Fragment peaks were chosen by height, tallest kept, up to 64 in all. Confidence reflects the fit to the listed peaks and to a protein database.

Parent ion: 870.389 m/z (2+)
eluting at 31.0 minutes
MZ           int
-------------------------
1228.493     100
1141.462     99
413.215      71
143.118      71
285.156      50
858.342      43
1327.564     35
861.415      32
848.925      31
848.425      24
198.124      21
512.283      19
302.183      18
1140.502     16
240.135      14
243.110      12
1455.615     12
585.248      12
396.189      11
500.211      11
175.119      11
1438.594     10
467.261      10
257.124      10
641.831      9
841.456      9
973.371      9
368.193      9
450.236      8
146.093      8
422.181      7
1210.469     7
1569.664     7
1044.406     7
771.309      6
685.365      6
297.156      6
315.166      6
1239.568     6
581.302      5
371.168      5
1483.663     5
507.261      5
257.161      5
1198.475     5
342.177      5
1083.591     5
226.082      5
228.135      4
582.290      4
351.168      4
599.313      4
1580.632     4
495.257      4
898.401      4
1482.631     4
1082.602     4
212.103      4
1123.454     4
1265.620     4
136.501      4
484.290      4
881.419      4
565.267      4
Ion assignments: y1 +R = 175.119, y3 +SC[Carbamidomethyl] = 422.181, y4 +Y = 585.248, y6 +GE = 771.309, y7 +S = 858.342, y8 +D = 973.371, y9 +A = 1044.406, y10 +P = 1141.462, y11 +S = 1228.493, y12 +V = 1327.564, y13 +Q = 1455.615, y14 +N = 1569.664, b2 +[Carbamidomethyl]-LN = 285.156, b3 +Q = 413.215, b4 +V = 512.283, b5 +S = 599.313, y10-H2O = 1123.454, y13-NH3 = 1438.594, b3-NH3 = 396.189, b4-NH3 = 495.257, b5-H2O = 581.302, b5-NH3 = 582.290, a1 = 143.118, a2 = 257.161, a4 = 484.290, QV internal = 228.135, NQ internal = 243.110, QVS-H2O internal = 297.156, QVS internal = 315.166, NQV internal = 342.177
Leading candidate: [Carbamidomethyl]-LNQVSPADSGEYSC[Carbamidomethyl]R
Estimated probability: 75%
Other possibilities: n/a

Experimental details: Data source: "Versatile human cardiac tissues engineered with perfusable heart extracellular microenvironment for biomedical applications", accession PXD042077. Origin (species): Sus scrofa domesticus. Sample details: material: decellularized heart extracellular matrix hydrogel. Digestion enzyme: trypsin. Precursors were fragmented using HCD; instrument: Q Exactive HF.